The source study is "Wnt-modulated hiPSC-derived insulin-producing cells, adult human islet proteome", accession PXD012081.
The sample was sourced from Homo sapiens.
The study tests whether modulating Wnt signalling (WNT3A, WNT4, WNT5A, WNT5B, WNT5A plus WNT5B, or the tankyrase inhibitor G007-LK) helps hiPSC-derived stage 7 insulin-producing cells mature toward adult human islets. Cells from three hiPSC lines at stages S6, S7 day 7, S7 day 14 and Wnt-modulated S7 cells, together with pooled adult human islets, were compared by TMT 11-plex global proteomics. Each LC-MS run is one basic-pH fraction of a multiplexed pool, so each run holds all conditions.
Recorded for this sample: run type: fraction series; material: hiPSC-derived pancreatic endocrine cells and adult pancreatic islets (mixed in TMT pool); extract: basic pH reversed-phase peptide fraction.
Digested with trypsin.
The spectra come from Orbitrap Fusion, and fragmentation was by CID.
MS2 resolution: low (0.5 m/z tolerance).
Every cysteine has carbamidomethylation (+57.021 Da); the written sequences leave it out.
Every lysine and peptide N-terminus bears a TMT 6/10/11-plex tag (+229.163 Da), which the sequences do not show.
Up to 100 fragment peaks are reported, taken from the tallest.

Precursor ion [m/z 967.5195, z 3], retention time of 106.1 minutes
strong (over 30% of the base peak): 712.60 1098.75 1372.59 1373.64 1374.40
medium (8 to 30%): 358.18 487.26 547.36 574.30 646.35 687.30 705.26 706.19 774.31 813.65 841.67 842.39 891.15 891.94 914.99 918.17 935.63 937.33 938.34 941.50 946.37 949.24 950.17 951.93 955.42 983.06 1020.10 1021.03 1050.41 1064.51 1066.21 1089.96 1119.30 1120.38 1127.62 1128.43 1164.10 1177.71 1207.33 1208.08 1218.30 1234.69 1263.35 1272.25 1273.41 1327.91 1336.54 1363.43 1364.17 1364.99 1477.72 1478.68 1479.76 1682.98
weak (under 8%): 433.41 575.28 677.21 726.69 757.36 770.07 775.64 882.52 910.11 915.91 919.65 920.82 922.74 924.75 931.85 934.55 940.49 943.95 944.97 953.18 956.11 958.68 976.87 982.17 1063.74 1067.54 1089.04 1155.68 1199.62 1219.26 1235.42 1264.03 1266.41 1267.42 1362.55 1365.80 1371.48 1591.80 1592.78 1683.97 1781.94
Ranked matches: {"QESMPFAVVGSDKEYQVNGK": "very high"}
Molecular formula: C120[13C]12H209N28[15N]3O39S | Share of listed intensity explained: 45% | Cleavages seen: 16 of 19 | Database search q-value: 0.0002 | Protein: Neuronal-specific septin-3 (SEPTIN3, Q9UH03) | Protein's organism: Homo sapiens
Fragment matches: 358.18 b1 | 487.26 b2 | 547.36 y3 | 574.30 b3 | 575.28 b3 iso1 | 646.35 y4 | 687.30 b4-H2O | 705.26 b4 | 706.19 b4 iso1 | 712.60 y8++ | 757.36 y5-NH3 | 770.07 y9++ | 774.31 a5 or y5 | 813.65 y10++ | 882.52 y12-H2O++ | 891.94 y12++ | 918.17 b13++ | 941.50 y13++ | 1050.41 y15++ | 1064.51 b15++ | 1098.75 y16++ | 1128.43 b16++ | 1164.10 y17++ | 1177.71 b17++ | 1208.08 y18++ | 1234.69 b18++ | 1263.35 b19++ or y19-H2O++ | 1272.25 y19++ | 1362.55 b11 | 1477.72 b12 | 1682.98 y11 | 1683.97 y11 iso1 | 1781.94 y12